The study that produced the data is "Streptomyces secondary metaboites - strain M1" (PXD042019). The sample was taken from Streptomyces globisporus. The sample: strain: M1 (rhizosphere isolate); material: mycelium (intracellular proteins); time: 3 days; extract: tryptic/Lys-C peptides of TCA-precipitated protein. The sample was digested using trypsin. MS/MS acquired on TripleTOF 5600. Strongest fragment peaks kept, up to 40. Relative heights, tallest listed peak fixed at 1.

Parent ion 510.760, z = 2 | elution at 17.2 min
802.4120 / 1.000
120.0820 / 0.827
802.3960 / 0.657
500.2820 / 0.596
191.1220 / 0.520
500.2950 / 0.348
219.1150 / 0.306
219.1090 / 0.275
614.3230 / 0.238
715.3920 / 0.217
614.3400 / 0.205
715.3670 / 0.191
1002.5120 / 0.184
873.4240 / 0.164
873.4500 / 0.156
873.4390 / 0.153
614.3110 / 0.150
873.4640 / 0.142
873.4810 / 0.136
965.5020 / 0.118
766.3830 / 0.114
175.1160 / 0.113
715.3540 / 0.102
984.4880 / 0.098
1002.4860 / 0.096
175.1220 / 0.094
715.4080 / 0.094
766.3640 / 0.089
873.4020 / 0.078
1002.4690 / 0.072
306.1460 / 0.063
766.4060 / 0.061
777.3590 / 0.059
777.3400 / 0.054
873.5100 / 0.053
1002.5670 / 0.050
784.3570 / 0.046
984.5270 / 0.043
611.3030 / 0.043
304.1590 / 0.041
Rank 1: FASTNPVER
Reliability: 99%
Other candidates: none
Modifications: none
Elemental formula: C44H69N13O15
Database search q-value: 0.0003
From protein: Trigger factor (tig, A0ABM9GT18)
Position in protein: 149-157
Taxon: Streptomyces globisporus
Residues whose order the peaks leave open: P6-V7
Ions assigned:
- y7, 802.4120
- F immonium, 120.0820
- y4, 500.2820
- b2, 219.1150
- y5, 614.3230
- y6, 715.3670
- y8, 873.4390
- y1, 175.1160
- b3, 306.1460
- y2, 304.1590